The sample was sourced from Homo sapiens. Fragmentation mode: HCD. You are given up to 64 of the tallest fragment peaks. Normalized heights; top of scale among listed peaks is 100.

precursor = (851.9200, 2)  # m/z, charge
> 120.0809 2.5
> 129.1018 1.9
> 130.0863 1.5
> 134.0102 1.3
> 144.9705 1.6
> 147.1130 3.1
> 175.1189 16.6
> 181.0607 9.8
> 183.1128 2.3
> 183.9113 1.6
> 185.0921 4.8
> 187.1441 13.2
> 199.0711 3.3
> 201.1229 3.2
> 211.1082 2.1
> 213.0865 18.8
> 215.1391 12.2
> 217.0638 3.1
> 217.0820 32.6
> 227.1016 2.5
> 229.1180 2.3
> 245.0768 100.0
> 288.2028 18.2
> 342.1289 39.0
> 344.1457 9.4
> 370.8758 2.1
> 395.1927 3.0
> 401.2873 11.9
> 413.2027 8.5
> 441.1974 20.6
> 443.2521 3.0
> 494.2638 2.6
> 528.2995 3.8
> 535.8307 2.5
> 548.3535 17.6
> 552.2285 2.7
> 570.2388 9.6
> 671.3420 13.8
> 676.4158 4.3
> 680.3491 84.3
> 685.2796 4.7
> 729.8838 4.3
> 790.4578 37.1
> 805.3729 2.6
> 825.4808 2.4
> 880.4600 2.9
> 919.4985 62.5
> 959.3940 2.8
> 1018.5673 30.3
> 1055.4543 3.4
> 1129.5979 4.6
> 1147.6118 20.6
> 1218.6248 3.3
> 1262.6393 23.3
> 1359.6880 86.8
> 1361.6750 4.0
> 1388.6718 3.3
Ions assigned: y1 = 175.1189; y2 = 288.2028; y3 = 401.2873; y4 = 548.3535; y5 = 676.4158; y6 = 790.4578; y7 = 919.4985; y8 = 1018.5673; y9 = 1147.6118; y10 = 1262.6393; y11 = 1359.6880; y11²⁺ = 680.3491; y12²⁺ = 729.8838; b2 = 245.0768; b3 = 344.1457; b4 = 441.1974; y9-H2O = 1129.5979; y11-H2O²⁺ = 671.3420; a2 = 217.0820; a4 = 413.2027; internal PD-CO = 185.0921; internal EV-CO = 201.1229; internal EV-H2O = 211.1082; internal PD = 213.0865; internal EV = 229.1180; internal PDE = 342.1289; internal PDEVE = 570.2388; F immonium = 120.0809
Proposed peptide: DEVPDEVENQFILR (0.99)
Modified residues: none; Calculated mass: 1701.8210 Da; Matched intensity: 87%; Residues the ladder does not order: D1-E2